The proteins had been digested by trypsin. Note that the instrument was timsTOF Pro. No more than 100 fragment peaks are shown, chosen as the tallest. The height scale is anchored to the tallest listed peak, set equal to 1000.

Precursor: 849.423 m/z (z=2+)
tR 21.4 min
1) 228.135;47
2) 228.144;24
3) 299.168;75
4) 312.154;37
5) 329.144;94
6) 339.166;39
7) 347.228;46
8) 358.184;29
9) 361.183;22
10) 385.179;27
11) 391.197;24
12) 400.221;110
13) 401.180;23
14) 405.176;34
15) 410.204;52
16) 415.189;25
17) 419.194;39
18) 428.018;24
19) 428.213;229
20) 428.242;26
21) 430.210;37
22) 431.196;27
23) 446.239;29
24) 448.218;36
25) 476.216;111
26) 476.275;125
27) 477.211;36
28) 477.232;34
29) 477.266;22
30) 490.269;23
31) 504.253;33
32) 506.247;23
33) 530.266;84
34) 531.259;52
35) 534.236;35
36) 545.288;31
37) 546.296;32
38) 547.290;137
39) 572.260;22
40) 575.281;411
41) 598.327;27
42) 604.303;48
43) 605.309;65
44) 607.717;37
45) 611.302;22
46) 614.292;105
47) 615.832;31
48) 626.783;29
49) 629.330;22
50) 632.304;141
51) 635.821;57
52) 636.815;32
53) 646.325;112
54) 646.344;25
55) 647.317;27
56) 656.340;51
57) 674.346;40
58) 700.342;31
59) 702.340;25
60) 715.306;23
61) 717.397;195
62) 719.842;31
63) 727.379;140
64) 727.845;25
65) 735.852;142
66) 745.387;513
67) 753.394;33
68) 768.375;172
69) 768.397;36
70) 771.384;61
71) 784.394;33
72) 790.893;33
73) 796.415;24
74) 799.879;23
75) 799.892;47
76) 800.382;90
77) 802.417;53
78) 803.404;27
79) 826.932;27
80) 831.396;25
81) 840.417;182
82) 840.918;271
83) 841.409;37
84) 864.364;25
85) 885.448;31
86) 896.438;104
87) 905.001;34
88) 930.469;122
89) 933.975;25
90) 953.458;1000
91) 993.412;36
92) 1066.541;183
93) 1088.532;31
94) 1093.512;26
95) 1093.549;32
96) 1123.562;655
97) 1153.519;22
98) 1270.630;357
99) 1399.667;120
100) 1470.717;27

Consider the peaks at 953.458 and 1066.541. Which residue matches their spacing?
The separation is 113.083, consistent with leucine or isoleucine (L/I) at residue mass 113.084.

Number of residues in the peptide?
16 amino acid residues.

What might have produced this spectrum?
1) VGAAEFGLGQYEESIK: 0.99

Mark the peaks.
b3 at 228.135; b4 at 299.168; int(GAAE) at 329.144; y3 at 347.228; a5 at 400.221; int(AEFG) at 405.176; b5-18 at 410.204; int(AAEF) at 419.194; b5 at 428.213; y4 at 476.275; y8^2 at 477.232; a6 at 547.290; b6 at 575.281; y5 at 605.309; b7-18 at 614.292; b7 at 632.304; y11^2 at 635.821; y12^2 at 700.342; a8 at 717.397; b8-18 at 727.379; y13^2 at 735.852; b8 at 745.387; y6 at 768.375; y14^2 at 771.384; b9-18 at 784.394; y15-18^2 at 790.893; y15^2 at 799.892; b9 at 802.417; precursor-18^2 at 840.417; precursor-17^2 at 840.918; y7 at 896.438; b10 at 930.469; y8 at 953.458; y9 at 1066.541; b11 at 1093.549; y10 at 1123.562; y11 at 1270.630; y12 at 1399.667; y13 at 1470.717

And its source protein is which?
Hsp90 cochaperone (DAPK24_042190, A0AAV5RAH5, Pichia kluyveri), residues 78 to 93.